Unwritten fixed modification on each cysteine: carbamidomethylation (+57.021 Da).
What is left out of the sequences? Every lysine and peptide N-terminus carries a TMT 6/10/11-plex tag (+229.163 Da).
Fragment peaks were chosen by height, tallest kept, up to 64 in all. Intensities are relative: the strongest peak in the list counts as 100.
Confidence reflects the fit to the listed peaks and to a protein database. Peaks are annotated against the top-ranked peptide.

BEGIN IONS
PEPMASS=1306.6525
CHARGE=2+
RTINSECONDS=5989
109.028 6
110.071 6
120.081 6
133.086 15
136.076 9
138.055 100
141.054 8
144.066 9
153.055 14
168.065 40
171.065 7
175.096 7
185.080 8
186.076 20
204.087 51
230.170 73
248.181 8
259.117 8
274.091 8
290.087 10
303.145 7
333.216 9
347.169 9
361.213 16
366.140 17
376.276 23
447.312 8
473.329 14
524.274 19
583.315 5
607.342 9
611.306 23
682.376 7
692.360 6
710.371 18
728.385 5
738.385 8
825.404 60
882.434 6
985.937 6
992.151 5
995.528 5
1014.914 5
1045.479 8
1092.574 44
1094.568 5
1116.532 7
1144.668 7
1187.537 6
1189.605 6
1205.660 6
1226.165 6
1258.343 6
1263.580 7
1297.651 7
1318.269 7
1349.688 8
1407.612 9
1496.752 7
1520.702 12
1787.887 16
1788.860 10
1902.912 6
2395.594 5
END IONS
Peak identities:
y1 +K	376.276
y2 +A	447.312
y3 +C	607.342
y4 +M	738.385
y7 +GLS	995.528
y8 +P	1092.574
y9 +L	1205.660
y11 +GS	1349.688
y12 +F	1496.752
y16	1902.912
b1 +M	361.213
b2 +Y	524.274
b3 +S	611.306
b4 +V	710.371
b5 +N(deam)	825.404
b6 +G	882.434
b7 +Y	1045.479
b8 +A	1116.532
b9 +F	1263.580
b12 +GSL	1520.702
b15 +PGL	1787.887
b4-H2O	692.360
a1	333.216
a3	583.315
a4	682.376
parent-H2O++	1297.651
imm. F	120.081
imm. Y	136.076
cleaved tag	230.170
Top candidate: MYSVN(deam)GYAFGSLPGLSMCAK
Estimated probability: 0.90
Lower-ranked matches: -
Elemental formula: C111[13C]8H184N24[15N]2O33S3
Error: +0.5 ppm
From protein: ferroxidase (CP, A0A3Q1NJB1)
Measured neutral mass: 2611.290 Da
Order taken from the database: G10-S11, G14-L15

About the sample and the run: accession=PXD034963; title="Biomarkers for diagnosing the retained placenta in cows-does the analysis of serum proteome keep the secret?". Species sampled: Bos taurus. Sample details: material: serum; time: 12-24 h after calving; mixed groups: retained placenta and physiologic puerperium samples plus pooled internal standard. Proteolysis: trypsin. The mass spectrometer used for acquisition was Q Exactive.